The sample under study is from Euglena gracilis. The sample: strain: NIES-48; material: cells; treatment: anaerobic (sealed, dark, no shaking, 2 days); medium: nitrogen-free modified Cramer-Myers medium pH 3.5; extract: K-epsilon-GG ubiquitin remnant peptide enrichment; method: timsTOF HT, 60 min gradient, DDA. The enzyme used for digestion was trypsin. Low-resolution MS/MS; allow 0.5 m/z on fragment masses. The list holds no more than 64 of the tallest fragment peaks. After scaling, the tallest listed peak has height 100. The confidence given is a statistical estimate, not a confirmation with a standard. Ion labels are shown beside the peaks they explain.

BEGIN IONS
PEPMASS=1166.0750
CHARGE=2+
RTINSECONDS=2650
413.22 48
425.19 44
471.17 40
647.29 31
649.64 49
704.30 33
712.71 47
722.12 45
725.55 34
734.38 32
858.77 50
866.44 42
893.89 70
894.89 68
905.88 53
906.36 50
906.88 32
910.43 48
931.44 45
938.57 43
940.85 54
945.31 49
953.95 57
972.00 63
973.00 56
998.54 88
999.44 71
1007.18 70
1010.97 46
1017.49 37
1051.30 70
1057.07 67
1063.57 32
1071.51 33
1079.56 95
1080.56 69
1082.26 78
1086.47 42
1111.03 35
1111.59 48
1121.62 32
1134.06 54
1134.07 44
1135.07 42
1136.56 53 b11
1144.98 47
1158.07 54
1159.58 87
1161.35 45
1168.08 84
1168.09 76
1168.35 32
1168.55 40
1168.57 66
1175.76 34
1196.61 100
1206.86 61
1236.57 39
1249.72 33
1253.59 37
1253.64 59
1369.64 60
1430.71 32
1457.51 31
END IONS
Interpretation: GLKM[+15.9949]SATFIGNNTAIQEMFK[+114.0429]
Assignment confidence: 0.35
Other contenders: GLK[+114.0429]M[+15.9949]SATFIGNNTAIQEMFK [0.25]; another sequence or form [0.40]
Positional isomers that this scan does not fully resolve.
Measured neutral mass: 2330.135 Da